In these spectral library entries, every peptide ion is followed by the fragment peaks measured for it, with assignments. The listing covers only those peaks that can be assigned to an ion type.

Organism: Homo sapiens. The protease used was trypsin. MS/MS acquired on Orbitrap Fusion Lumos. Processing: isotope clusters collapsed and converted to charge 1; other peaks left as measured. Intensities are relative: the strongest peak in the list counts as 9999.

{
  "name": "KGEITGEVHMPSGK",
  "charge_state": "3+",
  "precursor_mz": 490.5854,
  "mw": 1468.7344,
  "productMz": [110.071, 129.102, 147.113, 388.219, 467.735, 484.582, 519.259, 656.318, 715.362, 755.385, 814.430, 941.450, 951.489, 1042.498, 1082.527, 1155.582, 1323.634, 1341.644, 1469.740],
  "abundance": [812, 1611, 515, 2079, 298, 412, 1420, 2130, 1113, 872, 1445, 988, 1947, 1337, 344, 606, 422, 2358, 9999],
  "annotation": ["Imm-H", "y1-H2O", "y1", "y4", "b9-NH3++", "parent-H2O+++", "y5", "y6", "b7", "y7", "b8", "y9", "b9", "y10", "b10", "y11", "b13", "y13", "parent"]
}
How sure: high

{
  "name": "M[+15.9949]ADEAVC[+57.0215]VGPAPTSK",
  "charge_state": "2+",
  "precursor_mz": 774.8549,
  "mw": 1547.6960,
  "productMz": [191.085, 219.080, 234.145, 245.076, 270.108, 316.095, 316.113, 334.106, 387.150, 414.233, 432.244, 435.154, 463.149, 470.188, 506.190, 516.176, 534.186, 569.255, 600.334, 605.260, 615.244, 633.254, 657.356, 756.423, 793.285, 892.352, 899.431, 916.454, 1015.522, 1086.559, 1215.601, 1330.627, 1401.661],
  "abundance": [2020, 2600, 543, 376, 576, 406, 730, 2052, 290, 630, 5502, 298, 1841, 671, 356, 760, 2048, 420, 2099, 292, 401, 1098, 8139, 3100, 568, 478, 322, 9999, 6108, 4626, 2370, 3352, 567],
  "annotation": ["a2", "b2", "y2", "int. DE", "b3-CH4SO", "b3-H2O", "int. ADE", "b3", "int. ADEA", "y4-H2O", "y4", "a4", "b4", "b5-CH4SO", "a5", "b5-H2O", "b5", "b6-CH4SO", "y6", "a6", "b6-H2O", "b6", "y7", "y8", "b7", "b8", "y9-NH3", "y9", "y10", "y11", "y12", "y13", "y14"]
}
How sure: high